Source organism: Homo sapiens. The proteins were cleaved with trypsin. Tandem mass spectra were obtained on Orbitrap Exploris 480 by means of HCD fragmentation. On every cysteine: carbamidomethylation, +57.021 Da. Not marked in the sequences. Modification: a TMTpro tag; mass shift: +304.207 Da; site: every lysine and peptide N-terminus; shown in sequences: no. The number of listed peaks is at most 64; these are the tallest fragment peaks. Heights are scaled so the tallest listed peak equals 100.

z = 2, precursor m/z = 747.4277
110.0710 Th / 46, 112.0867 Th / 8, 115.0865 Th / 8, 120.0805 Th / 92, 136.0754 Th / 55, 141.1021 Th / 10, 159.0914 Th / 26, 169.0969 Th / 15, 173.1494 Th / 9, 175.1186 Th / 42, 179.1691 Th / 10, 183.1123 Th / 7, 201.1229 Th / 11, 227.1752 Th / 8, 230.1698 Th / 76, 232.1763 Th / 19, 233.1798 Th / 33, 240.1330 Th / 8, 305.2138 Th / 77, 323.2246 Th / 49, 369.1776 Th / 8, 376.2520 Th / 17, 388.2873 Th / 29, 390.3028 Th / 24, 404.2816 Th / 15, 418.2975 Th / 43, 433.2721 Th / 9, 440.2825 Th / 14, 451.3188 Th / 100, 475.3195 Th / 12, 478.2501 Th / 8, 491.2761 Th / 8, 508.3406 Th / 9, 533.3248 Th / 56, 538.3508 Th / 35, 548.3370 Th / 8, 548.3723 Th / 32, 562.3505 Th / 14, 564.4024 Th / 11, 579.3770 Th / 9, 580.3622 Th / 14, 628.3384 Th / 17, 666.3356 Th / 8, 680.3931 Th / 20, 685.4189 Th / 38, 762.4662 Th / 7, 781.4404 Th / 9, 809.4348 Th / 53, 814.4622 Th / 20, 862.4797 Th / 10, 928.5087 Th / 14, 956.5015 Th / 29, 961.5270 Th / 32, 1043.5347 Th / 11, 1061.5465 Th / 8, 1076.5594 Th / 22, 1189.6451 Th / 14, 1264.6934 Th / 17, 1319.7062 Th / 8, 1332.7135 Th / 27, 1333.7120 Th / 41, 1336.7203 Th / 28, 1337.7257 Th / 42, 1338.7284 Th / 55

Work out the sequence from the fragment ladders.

The uncharged mass of the precursor at m/z 747.4277 (2+) is 1492.841 Da.

The y series is read from the C-terminus and starts from water plus a proton (19.018):
y1 451.3188: +432.3010 = K(+304.21)
y2 538.3508: +87.0320 = S
y3 685.4189: +147.0681 = F
y4 814.4622: +129.0433 = E
y5 961.5270: +147.0648 = F
y6 1076.5594: +115.0324 = D
Subtracting the last y ion from MH+: 417.29 = L/I with the terminal +304.21

b ladder (N-terminus first), start = proton (1.007):
b1 418.2975: +417.2902 = L/I with the terminal +304.21
b2 533.3248: +115.0273 = D
b3 680.3931: +147.0683 = F
b4 809.4348: +129.0417 = E
b5 956.5015: +147.0667 = F
b6 1043.5347: +87.0332 = S
MH+ less water exceeds the last b ion by 432.30, corresponding to K(+304.21)

This spectrum was matched to LDFEFSK, which has a computed mass of 1492.842 Da. Note that the steps do not separate L from I.

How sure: 0.99
Marked peaks:
y1 451.3188
y2 538.3508
y3 685.4189
y4 814.4622
y5 961.5270
y6 1076.5594
b1 418.2975
b2 533.3248
b3 680.3931
b4 809.4348
b5 956.5015
b6 1043.5347
a1 390.3028
a4 781.4404
a5 928.5087
imm(F) 120.0805
tag ion 305.2138